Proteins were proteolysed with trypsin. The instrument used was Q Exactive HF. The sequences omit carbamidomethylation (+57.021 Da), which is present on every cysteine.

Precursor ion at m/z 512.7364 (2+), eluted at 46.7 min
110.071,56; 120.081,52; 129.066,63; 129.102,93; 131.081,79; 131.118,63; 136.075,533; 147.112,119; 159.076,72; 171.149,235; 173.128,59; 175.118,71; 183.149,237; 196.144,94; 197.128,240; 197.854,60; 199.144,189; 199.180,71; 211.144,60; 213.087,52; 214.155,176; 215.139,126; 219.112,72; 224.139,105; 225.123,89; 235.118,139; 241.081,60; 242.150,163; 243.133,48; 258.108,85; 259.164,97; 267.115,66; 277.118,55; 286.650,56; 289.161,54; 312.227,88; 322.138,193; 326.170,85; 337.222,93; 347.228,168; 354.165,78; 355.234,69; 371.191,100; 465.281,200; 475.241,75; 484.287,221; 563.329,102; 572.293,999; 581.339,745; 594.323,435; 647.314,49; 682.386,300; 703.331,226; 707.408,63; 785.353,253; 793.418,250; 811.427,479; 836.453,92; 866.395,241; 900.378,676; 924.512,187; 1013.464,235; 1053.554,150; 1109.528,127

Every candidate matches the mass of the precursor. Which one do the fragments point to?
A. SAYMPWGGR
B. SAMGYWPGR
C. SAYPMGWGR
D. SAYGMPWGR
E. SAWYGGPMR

Best fit: A
Per candidate, the matched b and y ions number 9 for A, 3 for B, 6 for C, 5 for D and 3 for E.

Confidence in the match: 0.99
Peaks accounted for: a2 131.081, imm Y 136.075, b2 159.076, y1 175.118, y5^2+ 286.650, y3 289.161, b3 322.138, y4 475.241, y5 572.293, y6 703.331, y7 866.395
Likely co-fragmented peptide: QLLQEIETPHSLK, charge 3, m/z 512.62; its peaks: y1 147.112, b2 242.150, y3 347.228, b3 355.234, y4 484.287, y5 581.339, y6 682.386, y7 811.427, y8 924.512, y9 1053.554